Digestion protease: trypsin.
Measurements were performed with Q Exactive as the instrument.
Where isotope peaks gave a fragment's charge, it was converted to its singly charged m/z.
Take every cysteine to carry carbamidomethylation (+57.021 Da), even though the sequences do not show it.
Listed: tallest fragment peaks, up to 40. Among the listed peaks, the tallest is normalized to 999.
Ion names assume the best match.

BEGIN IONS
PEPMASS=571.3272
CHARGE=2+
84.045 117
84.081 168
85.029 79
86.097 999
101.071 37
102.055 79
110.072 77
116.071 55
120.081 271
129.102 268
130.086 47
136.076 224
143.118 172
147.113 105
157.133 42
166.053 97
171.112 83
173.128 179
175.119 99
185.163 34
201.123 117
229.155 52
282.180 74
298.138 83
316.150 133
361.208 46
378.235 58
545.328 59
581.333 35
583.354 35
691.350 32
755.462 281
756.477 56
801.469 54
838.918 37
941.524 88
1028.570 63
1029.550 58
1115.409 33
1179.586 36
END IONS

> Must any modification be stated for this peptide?
Negative.

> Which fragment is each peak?
mz,ion
147.11,y1 +K
361.21,y3 +VD
545.33,y5 +AI
755.46,y7 +PL
378.24,y7++
941.52,y9 +DA
1028.57,y10 +S
201.12,b2 +LS
316.15,b3 +D
129.10,y1-H2O
130.09,y1-NH3
298.14,b3-H2O
173.13,a2
282.18,internal-APL
84.08,imm. K-NH3
86.10,imm. L/I

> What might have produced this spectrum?
LSDAPLAIVDK (confidence 0.99)

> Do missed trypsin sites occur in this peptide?
There are none.

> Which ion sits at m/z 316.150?
The identity of the m/z 316.150 peak is b3: the first 3 residues (LSD), charge 1+.